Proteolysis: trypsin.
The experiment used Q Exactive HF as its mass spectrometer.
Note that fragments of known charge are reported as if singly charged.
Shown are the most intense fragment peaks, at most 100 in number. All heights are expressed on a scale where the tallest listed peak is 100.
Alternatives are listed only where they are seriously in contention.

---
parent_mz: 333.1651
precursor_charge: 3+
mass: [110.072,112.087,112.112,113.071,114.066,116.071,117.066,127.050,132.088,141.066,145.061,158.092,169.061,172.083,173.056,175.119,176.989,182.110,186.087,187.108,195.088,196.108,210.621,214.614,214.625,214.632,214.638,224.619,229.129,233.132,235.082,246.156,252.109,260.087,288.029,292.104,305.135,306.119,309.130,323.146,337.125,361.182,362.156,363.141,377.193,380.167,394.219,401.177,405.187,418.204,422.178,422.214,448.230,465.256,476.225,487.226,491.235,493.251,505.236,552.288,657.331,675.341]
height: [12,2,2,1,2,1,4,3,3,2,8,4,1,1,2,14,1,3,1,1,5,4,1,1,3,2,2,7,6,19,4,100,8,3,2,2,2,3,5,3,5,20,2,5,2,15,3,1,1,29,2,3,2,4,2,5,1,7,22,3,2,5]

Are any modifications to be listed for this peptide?
None.

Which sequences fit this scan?
ANHGLSGDAR (confidence 99%)

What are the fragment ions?
175.119 y1
246.156 y2
361.182 y3
418.204 y4
505.236 y5
675.341 y7
186.087 b2
323.146 b3
380.167 b4
493.251 b5
229.129 y2-NH3
401.177 y4-NH3
487.226 y5-H2O
657.331 y7-H2O
169.061 b2-NH3
305.135 b3-H2O
306.119 b3-NH3
362.156 b4-H2O
363.141 b4-NH3
476.225 b5-NH3
158.092 a2
465.256 a5
117.066 internal SG-CO
127.050 internal SG-H2O
145.061 internal SG
173.056 internal GD
195.088 internal HG
252.109 internal NH
260.087 internal SGD
309.130 internal NHG
422.214 internal NHGL
110.072 imm H
112.087 imm R-NH3